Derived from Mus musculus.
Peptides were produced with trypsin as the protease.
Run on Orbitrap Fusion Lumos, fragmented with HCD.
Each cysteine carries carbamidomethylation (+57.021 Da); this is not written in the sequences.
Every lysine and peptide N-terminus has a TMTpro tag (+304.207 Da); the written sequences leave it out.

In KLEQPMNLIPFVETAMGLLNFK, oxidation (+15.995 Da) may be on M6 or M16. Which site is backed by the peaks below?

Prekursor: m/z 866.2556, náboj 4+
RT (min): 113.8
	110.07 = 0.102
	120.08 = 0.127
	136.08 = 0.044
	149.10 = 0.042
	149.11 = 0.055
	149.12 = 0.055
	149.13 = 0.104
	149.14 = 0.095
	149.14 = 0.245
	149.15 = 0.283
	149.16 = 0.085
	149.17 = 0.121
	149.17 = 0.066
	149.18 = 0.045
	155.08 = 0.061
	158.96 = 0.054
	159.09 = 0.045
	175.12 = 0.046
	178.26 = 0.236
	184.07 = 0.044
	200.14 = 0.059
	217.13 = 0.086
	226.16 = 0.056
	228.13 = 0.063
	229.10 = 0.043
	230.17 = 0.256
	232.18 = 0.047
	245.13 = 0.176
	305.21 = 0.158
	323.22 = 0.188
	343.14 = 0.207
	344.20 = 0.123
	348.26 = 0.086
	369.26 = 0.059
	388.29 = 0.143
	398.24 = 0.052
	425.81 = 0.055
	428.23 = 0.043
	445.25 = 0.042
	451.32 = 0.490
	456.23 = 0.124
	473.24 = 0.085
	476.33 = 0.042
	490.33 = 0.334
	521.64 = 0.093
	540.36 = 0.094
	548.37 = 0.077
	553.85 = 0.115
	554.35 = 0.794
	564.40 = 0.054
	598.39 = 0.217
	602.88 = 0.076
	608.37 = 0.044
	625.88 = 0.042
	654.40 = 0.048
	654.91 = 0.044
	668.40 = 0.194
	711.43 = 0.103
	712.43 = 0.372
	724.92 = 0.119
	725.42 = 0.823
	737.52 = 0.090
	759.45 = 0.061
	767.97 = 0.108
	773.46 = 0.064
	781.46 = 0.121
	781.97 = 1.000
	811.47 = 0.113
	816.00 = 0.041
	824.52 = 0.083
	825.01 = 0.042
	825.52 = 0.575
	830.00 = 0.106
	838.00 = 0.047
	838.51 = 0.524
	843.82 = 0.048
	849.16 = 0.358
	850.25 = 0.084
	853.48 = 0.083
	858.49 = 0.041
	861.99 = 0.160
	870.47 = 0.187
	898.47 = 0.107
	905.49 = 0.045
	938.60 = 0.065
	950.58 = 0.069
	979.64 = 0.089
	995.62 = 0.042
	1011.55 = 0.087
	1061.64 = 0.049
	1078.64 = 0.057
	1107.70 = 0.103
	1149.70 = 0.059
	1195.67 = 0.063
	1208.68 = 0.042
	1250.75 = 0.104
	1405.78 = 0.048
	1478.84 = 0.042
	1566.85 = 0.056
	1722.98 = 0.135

Site assignment: M16 (KLEQPMNLIPFVETAM[Oxidation]GLLNFK). b7 2+ at 725.42, b8 2+ at 781.97 and b9 2+ at 838.51 can be explained by M16 but not by M6.

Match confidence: highly likely
Fragment ions: 120.08: immonium F, 200.14: int(NL-CO), 217.13: int(PF-CO), 228.13: int(NL), 229.10: int(PM), 245.13: int(PF), 305.21: cleaved tag, 343.14: int(PMN), 344.20: int(PFV), 369.26: b1 2+, 398.24: int(GLLN), 425.81: b2 2+, 451.32: y1, 456.23: int(PMNL), 473.24: int(PFVE), 490.33: b3 2+, 554.35: b4 2+, 598.39: y2, 602.88: b5 2+, 668.40: b6 2+, 712.43: y3, 725.42: b7 2+, 737.52: b1, 773.46: b8-NH3 2+, 781.97: b8 2+, 825.52: y4, 830.00: b9-NH3 2+, 838.51: b9 2+, 850.25: p-CH4SO 4+, 861.99: p-NH3 4+, 938.60: y5, 979.64: b3, 995.62: y6, 1107.70: b4, 1149.70: y8-CH4SO, 1250.75: y9-CH4SO, 1722.98: y13-CH4SO